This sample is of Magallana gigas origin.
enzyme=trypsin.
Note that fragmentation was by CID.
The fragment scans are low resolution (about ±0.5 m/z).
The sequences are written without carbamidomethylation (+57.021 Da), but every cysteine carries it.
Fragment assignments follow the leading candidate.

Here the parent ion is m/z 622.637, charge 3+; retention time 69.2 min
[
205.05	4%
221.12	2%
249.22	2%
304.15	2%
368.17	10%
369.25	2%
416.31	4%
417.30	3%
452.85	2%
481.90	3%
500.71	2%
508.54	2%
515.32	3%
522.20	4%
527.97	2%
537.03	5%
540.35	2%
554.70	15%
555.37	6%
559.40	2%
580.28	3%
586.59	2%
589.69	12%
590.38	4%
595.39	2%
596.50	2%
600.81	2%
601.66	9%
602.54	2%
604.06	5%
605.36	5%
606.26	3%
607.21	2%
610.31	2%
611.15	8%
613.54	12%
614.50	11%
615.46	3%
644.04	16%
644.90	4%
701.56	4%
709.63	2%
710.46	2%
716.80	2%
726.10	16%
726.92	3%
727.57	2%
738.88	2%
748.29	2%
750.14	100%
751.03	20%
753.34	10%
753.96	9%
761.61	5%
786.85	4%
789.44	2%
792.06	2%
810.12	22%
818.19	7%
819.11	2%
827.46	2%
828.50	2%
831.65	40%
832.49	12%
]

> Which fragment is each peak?
- y4, 522.20
- y8²⁺, 481.90
- y11²⁺ +PAR, 644.04
- y12²⁺ +D, 701.56
- y13²⁺ +P, 750.14
- y14²⁺ +Y, 831.65
- y14³⁺, 554.70
- b2 +GM[+15.9949], 205.05
- b3 +Y, 368.17
- b5 +PD, 580.28
- b7 +PA, 748.29
- b8²⁺ +R, 452.85
- b3 iso1, 369.25

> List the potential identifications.
#1 GM[+15.9949]YPDPARPDIDLRPH - secure, 99%

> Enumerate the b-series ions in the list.
b2, b3, b5, b7 and b8.